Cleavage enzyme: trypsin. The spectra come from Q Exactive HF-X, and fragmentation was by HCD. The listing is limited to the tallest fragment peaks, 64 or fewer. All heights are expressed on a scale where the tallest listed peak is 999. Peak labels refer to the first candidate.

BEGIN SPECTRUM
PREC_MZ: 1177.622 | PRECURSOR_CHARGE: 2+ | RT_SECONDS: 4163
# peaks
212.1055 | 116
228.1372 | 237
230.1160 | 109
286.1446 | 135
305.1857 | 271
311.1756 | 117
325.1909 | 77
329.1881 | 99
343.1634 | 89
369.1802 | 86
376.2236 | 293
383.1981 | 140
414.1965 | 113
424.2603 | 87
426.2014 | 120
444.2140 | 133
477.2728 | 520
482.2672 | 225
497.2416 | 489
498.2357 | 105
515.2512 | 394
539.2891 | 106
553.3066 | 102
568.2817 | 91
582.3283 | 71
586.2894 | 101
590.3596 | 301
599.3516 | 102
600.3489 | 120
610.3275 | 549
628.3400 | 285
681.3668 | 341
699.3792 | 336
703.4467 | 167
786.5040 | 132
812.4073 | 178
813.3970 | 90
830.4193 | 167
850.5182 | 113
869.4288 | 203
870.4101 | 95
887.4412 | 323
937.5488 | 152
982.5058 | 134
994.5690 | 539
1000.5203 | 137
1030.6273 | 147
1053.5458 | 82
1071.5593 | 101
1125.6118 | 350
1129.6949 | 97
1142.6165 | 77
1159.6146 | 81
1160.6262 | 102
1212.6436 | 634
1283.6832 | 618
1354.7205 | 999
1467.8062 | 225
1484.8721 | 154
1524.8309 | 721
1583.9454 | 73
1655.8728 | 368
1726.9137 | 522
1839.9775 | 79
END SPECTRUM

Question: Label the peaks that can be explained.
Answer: y3+ +GTK = 305.1857; y4+ +A = 376.2236; y5+ +T = 477.2728; y6+ +L = 590.3596; y7+ +L = 703.4467; y8+ +F = 850.5182; y9+ +S = 937.5488; y10+ +G = 994.5690; y11+ +M = 1125.6118; y12+ +S = 1212.6436; y13+ +A = 1283.6832; y14+ +A = 1354.7205; y15+ +I = 1467.8062; y16+ +G = 1524.8309; y17+ +M = 1655.8728; y18+ +A = 1726.9137; b3+ +ADV = 286.1446; b5+ +QT = 515.2512; b6+ +I = 628.3400; b7+ +A = 699.3792; b8+ +M = 830.4193; b9+ +G = 887.4412; b10+ +I = 1000.5203; b11+ +A = 1071.5593; b5-H2O+ = 497.2416; b6-H2O+ = 610.3275; b7-H2O+ = 681.3668; b8-H2O+ = 812.4073; b8-NH3+ = 813.3970; b9-H2O+ = 869.4288; b9-NH3+ = 870.4101; b11-H2O+ = 1053.5458; internal QT-H2O = 212.1055; internal VQ = 228.1372; internal QT = 230.1160; internal VQT-H2O = 311.1756; internal VQT = 329.1881; internal DVQ = 343.1634; internal DVQT = 444.2140

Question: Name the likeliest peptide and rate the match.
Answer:
  ADVQTIAMGIAASMGSFLLTAGTK - 99%

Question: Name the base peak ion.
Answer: The signal at m/z 1354.7205 corresponds to y14+, namely the last 14 residues (AASMGSFLLTAGTK), charge 1+.

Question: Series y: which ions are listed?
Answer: y3, y4, y5, y6, y7, y8, y9, y10, y11, y12, y13, y14, y15, y16, y17 and y18.

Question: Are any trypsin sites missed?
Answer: No.

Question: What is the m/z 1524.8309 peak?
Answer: m/z 1524.8309 is y16+: the last 16 residues (GIAASMGSFLLTAGTK), charge 1+.